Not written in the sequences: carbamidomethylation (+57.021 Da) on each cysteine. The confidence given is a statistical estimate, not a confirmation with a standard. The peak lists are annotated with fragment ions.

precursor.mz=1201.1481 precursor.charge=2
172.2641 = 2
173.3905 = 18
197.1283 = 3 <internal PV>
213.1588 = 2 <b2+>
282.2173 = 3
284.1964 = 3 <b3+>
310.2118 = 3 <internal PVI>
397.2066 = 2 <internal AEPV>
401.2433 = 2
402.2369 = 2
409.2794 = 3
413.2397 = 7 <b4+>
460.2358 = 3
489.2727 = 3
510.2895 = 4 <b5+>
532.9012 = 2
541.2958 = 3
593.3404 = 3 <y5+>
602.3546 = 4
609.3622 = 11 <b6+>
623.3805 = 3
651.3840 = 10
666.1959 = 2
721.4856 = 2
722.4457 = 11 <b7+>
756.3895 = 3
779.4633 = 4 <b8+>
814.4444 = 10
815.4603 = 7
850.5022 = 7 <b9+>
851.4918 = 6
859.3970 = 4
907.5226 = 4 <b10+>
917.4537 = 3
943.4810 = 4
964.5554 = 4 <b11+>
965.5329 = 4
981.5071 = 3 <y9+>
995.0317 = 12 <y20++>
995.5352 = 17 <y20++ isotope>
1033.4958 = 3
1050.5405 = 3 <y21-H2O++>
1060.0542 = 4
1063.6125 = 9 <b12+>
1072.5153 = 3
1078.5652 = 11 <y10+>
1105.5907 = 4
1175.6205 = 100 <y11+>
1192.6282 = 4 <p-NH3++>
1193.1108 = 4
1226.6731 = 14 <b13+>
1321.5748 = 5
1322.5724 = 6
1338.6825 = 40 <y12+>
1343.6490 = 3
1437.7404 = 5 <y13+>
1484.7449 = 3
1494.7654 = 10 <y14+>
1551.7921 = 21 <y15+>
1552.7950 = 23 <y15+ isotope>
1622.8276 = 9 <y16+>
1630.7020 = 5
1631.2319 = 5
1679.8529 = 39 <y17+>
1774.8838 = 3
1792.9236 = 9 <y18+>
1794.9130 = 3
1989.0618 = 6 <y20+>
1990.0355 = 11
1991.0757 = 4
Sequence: VIAEPVIGAGGVYPPPAGYFASLR
Reliability: 99%
Chemical formula: C114H173N27O30
Precursor error: -1.0 ppm
Intensity explained: 71%
From protein: L-lysine--8-amino-7-oxononanoate transaminase (bioK2, A0A0D8FS89)
Residues: 191-214
Neutral mass: 2400.282 Da

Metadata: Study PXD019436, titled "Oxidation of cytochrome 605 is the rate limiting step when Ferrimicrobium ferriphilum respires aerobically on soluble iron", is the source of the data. Origin (species): Ferrimicrobium acidiphilum DSM 19497. Conditions of this sample: run type: fraction series; strain: DSM 19497; material: cells; fraction: basic reverse phase fraction 03. Proteolysis was carried out with trypsin. Run on Orbitrap Fusion, fragmented with HCD.